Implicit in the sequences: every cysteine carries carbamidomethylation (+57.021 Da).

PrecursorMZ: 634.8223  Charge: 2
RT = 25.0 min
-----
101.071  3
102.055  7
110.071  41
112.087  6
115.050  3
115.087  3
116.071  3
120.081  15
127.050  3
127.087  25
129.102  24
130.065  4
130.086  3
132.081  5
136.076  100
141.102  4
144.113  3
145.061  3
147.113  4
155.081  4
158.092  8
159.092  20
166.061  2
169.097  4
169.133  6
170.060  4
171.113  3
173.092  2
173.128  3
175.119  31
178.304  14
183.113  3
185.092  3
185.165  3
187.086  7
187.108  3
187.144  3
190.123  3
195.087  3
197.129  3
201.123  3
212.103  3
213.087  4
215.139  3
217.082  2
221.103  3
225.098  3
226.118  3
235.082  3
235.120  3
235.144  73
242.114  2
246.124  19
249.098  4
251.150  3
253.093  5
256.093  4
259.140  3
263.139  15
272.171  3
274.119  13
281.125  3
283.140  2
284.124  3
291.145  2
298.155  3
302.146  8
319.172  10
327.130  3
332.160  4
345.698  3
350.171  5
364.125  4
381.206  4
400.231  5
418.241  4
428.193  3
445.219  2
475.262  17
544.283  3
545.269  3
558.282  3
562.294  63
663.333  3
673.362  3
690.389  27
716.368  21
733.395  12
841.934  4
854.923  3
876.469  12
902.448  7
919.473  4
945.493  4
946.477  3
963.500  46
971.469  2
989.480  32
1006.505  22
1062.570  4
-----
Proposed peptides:
1) YVSWK(+43.01)SGVGSR: medium
Labelled peaks: 112.087 imm R-NH3 | 127.050 internal-SG-H2O | 136.076 imm Y | 145.061 internal-SG | 158.092 y_1-NH3 | 159.092 imm W | 169.097 internal-VS-H2O | 175.119 y_1 | 187.108 internal-VS | 235.144 a_2 | 246.124 internal-SW-CO | 259.140 internal-K(+43.01)S | 263.139 b_2 | 274.119 internal-SW | 302.146 y_3-NH3 | 319.172 y_3 | 332.160 b_3-H2O | 350.171 b_3 | 400.231 y_4-H2O | 418.241 y_4 | 445.219 internal-SWK(+43.01) | 475.262 y_5 | 544.283 y_6-H2O | 545.269 y_6-NH3 | 562.294 y_6 | 716.368 y_7-NH3 | 733.395 y_7 | 902.448 y_8-NH3 | 919.473 y_8 | 989.480 b_9-H2O | 1006.505 y_9

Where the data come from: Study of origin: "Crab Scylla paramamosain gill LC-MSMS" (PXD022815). Organism of origin: Scylla paramamosain. Protein cleavage by trypsin. MS/MS on Orbitrap Fusion Lumos, fragmentation by HCD.